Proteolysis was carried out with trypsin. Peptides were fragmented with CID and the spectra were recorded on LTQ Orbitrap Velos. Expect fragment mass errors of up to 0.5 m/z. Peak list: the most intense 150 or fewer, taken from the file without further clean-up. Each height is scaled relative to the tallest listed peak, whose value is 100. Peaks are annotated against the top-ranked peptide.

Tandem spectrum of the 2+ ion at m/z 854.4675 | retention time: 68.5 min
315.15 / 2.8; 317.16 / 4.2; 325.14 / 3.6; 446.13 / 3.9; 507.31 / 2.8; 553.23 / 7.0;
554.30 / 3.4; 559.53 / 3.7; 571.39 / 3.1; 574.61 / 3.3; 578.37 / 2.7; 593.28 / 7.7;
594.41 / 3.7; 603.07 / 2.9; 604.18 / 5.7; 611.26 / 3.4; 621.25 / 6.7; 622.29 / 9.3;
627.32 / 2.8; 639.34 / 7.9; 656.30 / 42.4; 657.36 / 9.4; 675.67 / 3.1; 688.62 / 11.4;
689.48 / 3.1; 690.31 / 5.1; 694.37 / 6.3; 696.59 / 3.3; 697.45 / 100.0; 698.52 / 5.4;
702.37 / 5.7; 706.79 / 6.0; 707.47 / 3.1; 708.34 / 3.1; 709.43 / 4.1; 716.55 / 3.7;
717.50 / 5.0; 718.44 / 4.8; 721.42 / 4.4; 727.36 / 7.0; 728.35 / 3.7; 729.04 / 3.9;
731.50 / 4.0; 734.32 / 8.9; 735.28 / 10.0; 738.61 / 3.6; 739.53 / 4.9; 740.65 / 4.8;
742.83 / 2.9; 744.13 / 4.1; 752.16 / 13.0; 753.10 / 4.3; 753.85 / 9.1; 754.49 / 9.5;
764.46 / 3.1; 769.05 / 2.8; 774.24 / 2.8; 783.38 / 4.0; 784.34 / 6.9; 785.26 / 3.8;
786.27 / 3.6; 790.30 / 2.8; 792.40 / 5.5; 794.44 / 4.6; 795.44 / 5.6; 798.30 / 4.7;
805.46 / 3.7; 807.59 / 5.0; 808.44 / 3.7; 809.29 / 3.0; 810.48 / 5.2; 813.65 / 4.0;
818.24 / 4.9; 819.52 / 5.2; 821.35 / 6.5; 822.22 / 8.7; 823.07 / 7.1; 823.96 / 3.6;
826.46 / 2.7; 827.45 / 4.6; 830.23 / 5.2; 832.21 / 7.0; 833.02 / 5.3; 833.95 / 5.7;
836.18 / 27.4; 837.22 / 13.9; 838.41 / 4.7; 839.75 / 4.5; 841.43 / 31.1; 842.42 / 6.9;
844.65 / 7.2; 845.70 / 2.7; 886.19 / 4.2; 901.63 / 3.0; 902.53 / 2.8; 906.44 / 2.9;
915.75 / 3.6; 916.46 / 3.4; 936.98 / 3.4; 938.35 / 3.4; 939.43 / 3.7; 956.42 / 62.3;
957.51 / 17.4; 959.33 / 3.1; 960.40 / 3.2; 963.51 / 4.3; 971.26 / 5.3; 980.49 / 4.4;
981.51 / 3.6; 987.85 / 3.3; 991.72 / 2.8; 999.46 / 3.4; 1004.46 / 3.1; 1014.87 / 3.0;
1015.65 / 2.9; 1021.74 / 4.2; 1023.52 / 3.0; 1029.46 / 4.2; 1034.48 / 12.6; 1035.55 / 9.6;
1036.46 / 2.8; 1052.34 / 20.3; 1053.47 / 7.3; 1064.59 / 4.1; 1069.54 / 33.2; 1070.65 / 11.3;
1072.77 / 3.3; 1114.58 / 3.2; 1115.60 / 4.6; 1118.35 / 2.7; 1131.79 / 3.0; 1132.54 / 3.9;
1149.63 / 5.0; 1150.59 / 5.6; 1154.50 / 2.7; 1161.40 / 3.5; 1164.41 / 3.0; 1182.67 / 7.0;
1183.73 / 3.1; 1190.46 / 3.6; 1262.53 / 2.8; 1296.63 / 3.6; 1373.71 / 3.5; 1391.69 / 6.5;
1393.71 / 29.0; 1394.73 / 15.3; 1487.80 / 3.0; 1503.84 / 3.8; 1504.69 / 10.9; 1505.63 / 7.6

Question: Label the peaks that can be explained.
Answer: 317.16 [y3], 446.13 [y4], 656.30 [y6], 727.36 [y7], 784.34 [y8], 841.43 [y9], 956.42 [y10], 1069.54 [y11], 1182.67 [y12], 1296.63 [y13], 1393.71 [y14], 697.45 [y14(2+)], 753.85 [y15(2+)], 315.15 [b4], 752.16 [b8], 1052.34 [b12], 1262.53 [b14], 1391.69 [b15], 1504.69 [b16], 939.43 [y10-17], 621.25 [b7-18], 622.29 [b7-17], 734.32 [b8-18], 735.28 [b8-17], 906.44 [b10-18], 963.51 [b11-18], 1034.48 [b12-18], 1373.71 [b15-18], 611.26 [a7], 657.36 [y6 M+1], 728.35 [y7 M+1], 753.10 [b8 M+1], 785.26 [y8 M+1], 842.42 [y9 M+1], 957.51 [y10 M+1], 1035.55 [b12-18 M+1], 1053.47 [b12 M+1], 1070.65 [y11 M+1], 1183.73 [y12 M+1], 1394.73 [y14 M+1], 1505.63 [b16 M+1]

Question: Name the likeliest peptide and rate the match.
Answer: GGSLPNLIDGGAPLEIGK
Match probability: 99%

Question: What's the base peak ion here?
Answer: m/z 697.45 is due to y14(2+), that is, the last 14 residues (PNLIDGGAPLEIGK), charge 2+.

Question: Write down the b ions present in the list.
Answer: b4, b8, b12, b14, b15 and b16.

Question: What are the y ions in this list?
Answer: y3, y4, y6, y7, y8, y9, y10, y11, y12, y13, y14 and y15.